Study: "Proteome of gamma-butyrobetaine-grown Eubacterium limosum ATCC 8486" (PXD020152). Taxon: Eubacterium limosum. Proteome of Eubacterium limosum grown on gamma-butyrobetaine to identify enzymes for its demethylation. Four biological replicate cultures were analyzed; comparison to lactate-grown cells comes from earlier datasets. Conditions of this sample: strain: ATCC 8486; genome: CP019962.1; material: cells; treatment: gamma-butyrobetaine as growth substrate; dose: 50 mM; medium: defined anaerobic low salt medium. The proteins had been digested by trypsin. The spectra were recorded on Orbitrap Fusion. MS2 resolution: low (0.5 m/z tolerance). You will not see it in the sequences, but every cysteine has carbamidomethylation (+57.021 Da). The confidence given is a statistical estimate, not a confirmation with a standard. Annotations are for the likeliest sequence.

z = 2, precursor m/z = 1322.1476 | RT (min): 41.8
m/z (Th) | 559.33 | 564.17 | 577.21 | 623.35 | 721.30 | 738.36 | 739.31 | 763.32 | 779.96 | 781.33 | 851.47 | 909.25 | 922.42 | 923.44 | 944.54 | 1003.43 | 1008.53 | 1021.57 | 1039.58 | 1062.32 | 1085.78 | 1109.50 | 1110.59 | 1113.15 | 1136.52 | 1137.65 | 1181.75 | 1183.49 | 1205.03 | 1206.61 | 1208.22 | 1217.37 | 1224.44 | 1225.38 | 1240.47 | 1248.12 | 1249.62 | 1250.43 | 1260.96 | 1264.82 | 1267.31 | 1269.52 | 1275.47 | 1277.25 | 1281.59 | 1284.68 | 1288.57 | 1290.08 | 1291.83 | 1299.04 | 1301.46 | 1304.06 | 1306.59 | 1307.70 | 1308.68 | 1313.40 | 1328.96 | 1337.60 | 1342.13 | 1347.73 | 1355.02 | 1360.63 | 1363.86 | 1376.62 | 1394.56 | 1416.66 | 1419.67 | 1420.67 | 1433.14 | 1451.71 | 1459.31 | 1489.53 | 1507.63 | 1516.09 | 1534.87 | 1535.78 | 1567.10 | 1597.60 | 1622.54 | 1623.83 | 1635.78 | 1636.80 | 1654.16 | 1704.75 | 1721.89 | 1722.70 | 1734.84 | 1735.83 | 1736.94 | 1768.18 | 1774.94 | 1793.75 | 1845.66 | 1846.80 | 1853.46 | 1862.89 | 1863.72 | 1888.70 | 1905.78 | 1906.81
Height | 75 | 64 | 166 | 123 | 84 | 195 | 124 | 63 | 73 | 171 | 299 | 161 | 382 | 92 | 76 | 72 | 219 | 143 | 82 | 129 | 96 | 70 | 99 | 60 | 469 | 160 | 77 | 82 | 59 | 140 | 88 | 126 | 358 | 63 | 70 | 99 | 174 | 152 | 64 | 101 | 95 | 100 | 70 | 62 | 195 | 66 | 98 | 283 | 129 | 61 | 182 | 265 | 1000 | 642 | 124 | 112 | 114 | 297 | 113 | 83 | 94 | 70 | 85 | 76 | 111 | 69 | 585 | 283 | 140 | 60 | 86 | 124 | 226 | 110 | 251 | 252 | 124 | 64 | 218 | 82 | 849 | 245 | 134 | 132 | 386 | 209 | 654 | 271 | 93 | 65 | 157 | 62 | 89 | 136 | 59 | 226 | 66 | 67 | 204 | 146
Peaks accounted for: 623.35 = y5; 738.36 = y6; 851.47 = y7; 922.42 = y8; 1021.57 = y9; 1136.52 = y10; 1249.62 = y11; 1306.59 = y12; 1419.67 = y13; 1534.87 = y14; 1635.78 = y15; 1734.84 = y16; 1862.89 = y17; 1205.03 = y23++; 577.21 = b6; 781.33 = b8; 909.25 = b9; 1008.53 = b10; 1109.50 = b11; 1224.44 = b12; 1337.60 = b13; 1394.56 = b14; 1507.63 = b15; 1622.54 = b16; 1721.89 = b17; 1905.78 = b19; 721.30 = y6-NH3; 1003.43 = y9-H2O; 1288.57 = y12-H2O; 763.32 = b8-H2O; 1376.62 = b14-H2O; 1704.75 = b17-NH3; 1888.70 = b19-NH3; 923.44 = y8 iso1; 1137.65 = y10 iso1; 1225.38 = b12 iso1; 1250.43 = y11 iso1; 1307.70 = y12 iso1; 1420.67 = y13 iso1; 1535.78 = y14 iso1; 1636.80 = y15 iso1; 1722.70 = b17 iso1; 1735.83 = y16 iso1; 1863.72 = y17 iso1; 1906.81 = b19 iso1
Interpretation: SM(ox)AEAAGFQVTDLGIDVAIDTFVEK
Chance of being right: 0.99
Error: +0.8 ppm; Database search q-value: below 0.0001; From protein: Quaternary-amine-specific corrinoid protein (mtqC, P0DX07); Location: 112-136; Protein's organism: Eubacterium limosum; Order not fixed by the main ion series: S1-M2, A3-A6, G7-F8, T21-K25